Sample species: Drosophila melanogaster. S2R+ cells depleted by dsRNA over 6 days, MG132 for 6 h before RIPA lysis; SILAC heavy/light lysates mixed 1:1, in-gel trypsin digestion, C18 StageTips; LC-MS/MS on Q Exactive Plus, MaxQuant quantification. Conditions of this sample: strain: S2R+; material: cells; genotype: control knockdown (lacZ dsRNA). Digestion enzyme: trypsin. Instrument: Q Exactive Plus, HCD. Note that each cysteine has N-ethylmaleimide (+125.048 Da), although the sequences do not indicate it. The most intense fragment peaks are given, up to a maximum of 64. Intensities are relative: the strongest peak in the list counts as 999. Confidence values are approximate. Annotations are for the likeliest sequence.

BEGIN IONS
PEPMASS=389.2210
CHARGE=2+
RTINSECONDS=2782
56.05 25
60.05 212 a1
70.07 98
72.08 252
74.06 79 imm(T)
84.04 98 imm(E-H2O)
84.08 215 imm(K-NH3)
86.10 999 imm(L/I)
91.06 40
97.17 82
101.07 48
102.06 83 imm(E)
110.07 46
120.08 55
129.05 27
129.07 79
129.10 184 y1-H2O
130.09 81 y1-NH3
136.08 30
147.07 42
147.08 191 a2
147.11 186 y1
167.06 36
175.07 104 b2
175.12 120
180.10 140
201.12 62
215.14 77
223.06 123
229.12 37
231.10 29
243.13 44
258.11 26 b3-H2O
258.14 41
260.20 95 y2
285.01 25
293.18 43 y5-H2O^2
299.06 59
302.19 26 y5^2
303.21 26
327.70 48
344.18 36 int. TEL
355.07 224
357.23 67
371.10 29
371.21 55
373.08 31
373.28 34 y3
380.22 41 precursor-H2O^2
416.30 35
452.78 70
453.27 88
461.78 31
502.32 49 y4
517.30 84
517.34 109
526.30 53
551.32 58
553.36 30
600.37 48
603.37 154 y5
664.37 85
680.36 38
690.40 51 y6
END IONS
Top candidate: SSTELLK (prob. 50%) / SSTELIK (prob. 50%)
I/L variants: identical fragment masses.